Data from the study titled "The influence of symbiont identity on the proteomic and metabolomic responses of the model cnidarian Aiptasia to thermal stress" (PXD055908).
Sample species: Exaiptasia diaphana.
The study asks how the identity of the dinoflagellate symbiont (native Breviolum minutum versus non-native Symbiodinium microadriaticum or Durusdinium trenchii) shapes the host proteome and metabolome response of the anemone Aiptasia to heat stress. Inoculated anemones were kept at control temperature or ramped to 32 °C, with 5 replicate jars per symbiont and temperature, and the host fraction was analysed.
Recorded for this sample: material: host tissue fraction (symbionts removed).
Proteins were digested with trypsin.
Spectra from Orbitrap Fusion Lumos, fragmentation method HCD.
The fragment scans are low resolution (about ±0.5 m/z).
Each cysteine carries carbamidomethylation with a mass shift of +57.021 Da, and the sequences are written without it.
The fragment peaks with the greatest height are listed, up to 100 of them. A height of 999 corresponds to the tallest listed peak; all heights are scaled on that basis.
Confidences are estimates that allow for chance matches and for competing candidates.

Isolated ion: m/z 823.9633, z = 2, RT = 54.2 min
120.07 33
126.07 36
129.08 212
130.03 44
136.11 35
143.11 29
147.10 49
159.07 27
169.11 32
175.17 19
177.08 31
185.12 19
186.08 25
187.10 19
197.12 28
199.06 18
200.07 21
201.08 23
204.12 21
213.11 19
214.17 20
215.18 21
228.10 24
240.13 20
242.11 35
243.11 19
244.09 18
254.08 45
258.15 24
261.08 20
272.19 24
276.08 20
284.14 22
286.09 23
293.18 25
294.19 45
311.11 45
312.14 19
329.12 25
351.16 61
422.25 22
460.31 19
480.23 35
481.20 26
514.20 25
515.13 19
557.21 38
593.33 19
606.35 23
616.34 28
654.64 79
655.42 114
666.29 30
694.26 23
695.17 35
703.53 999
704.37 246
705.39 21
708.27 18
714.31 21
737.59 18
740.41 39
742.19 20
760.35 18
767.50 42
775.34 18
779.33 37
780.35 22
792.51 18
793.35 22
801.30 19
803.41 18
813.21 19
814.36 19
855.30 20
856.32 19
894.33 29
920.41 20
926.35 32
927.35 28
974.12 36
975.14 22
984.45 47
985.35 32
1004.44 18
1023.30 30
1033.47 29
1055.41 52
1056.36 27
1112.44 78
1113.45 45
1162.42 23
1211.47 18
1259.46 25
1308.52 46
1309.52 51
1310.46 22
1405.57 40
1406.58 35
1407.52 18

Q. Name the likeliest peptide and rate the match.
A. IKPPVKEDFIEGFK (very high, 99%)

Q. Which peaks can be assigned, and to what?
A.
- 120.07: imm(F)
- 129.08: y1-H2O
- 147.10: y1
- 242.11: b2
- 294.19: y2
- 351.16: y3
- 480.23: y4
- 593.33: y5
- 606.35: y10++
- 703.53: y12++
- 740.41: y6
- 767.50: y13++
- 792.51: b7
- 984.45: y8
- 985.35: y8 M+1
- 1112.44: y9
- 1113.45: y9 M+1

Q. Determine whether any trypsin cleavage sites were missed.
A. n = 1; after K6.

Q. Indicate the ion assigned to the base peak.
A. m/z 703.53 is y12++: the last 12 residues (PPVKEDFIEGFK), charge 2+.